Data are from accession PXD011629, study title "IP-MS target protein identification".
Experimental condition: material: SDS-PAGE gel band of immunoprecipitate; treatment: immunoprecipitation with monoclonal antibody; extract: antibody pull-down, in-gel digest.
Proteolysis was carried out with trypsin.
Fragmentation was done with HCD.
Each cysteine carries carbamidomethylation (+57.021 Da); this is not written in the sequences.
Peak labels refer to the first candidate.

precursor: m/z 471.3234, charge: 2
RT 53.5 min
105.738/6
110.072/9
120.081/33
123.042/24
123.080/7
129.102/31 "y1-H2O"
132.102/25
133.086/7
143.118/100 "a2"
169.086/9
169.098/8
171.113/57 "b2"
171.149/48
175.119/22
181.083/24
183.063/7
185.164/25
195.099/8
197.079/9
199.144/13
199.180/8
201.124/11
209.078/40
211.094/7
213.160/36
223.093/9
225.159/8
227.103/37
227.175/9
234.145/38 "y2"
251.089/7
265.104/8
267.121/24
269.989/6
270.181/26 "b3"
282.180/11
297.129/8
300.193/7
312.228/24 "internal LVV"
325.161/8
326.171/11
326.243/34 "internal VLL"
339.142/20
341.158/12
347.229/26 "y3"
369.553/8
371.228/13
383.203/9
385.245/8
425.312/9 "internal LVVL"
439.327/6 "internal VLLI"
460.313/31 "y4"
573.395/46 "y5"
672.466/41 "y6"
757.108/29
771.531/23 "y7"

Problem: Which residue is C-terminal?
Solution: Lysine, i.e. K.

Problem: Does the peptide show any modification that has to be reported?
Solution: None.

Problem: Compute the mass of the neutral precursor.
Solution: Subtract 1.00728 from the m/z and multiply the result by 2: 940.632 Da.

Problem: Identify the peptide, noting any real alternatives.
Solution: GLVVLLISK - 99%

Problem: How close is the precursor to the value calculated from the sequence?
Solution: Theoretical m/z = 471.3233, thus error = +0.2 ppm.

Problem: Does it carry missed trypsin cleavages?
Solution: Missed sites: 0.

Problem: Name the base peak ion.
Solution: Assignment for m/z 143.118: a2, i.e. the first 2 residues (GL), charge 1+, minus CO.